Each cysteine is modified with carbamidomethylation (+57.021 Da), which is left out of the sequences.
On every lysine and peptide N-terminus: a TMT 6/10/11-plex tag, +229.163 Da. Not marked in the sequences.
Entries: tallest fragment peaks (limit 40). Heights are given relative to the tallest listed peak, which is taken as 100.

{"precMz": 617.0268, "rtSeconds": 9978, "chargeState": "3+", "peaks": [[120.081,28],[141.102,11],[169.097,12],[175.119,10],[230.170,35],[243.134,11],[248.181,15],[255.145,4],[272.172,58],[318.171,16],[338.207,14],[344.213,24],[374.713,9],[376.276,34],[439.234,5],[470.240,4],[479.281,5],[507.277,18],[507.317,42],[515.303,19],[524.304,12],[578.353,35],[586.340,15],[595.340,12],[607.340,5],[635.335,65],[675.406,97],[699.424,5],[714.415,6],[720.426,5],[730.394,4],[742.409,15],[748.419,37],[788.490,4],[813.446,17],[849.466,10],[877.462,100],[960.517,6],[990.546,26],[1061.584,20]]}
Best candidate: NYQLELALPAMK (99%)
PTMs: only the fixed ones
Precursor mass error: +0.0 ppm
Intensity explained: 70%
Cleavages seen: 11 of 11
Source protein: Antiviral innate immune response receptor RIG-I (RIGI, O95786)
Location: 245-256
Species: Homo sapiens
Measured neutral mass: 1848.059 Da
Stretches of unproven order: none
Marked peaks:
* 141.102 = internal PA-CO
* 169.097 = internal PA
* 230.170 = whole tag
* 243.134 = internal LE
* 338.207 = y4++
* 344.213 = b1
* 376.276 = y1
* 479.281 = a2
* 507.277 = b2
* 507.317 = y2
* 578.353 = y3
* 607.340 = a3
* 635.335 = b3
* 675.406 = y4
* 720.426 = a4
* 748.419 = b4
* 788.490 = y5
* 849.466 = a5
* 877.462 = b5
* 990.546 = b6
* 1061.584 = b7

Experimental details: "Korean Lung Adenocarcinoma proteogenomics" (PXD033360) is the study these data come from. Origin (species): Homo sapiens. Sample conditions: material: lung tissue; clinical group: never-smoker lung adenocarcinoma without EGFR or ALK alteration; extract: tryptic peptides, high-pH reversed-phase fraction, global proteome; fraction: 14. Enzymatic digestion was performed using trypsin. The spectra come from Q Exactive, and fragmentation was by HCD.